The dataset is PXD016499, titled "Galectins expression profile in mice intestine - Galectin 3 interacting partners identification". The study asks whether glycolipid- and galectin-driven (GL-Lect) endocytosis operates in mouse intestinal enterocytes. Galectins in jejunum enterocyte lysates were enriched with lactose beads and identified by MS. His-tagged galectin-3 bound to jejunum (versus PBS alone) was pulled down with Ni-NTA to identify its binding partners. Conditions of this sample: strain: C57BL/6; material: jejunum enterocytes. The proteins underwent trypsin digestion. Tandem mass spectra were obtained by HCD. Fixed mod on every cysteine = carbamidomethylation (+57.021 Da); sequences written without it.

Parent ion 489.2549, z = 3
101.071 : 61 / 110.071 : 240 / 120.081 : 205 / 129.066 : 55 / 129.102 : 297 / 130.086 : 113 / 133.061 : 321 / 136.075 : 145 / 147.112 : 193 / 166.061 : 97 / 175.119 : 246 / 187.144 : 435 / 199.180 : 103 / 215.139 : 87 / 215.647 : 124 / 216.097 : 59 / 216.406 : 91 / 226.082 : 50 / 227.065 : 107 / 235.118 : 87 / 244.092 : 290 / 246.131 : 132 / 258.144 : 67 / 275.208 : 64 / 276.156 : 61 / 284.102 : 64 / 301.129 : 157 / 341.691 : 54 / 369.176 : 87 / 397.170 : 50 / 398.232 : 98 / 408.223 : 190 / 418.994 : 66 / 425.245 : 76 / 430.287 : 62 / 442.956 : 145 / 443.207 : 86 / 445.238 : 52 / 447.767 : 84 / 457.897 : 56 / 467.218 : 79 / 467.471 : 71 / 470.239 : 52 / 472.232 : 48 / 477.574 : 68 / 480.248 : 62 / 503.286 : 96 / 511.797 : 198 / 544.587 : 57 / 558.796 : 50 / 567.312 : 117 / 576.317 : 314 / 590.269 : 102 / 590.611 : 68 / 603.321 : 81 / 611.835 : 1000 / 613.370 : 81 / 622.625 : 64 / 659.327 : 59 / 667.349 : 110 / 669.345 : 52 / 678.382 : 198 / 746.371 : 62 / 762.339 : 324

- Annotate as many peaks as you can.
  Imm-Q = 101.071, Imm-H = 110.071, y1 = 175.119, y3++ = 215.647, a2 = 216.097, b2-H2O = 226.082, b2-NH3 = 227.065, b2 = 244.092, y5++ = 341.691, y6++ = 398.232, y10+++ = 408.223, y3 = 430.287, y7++ = 447.767, y8-NH3++ = 503.286, y8++ = 511.797, y9-H2O++ = 567.312, y9++ = 576.317, y10-NH3++ = 603.321, y10++ = 611.835, y11-NH3++ = 667.349

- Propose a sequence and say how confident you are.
  DQAEQVLHDVRR 99%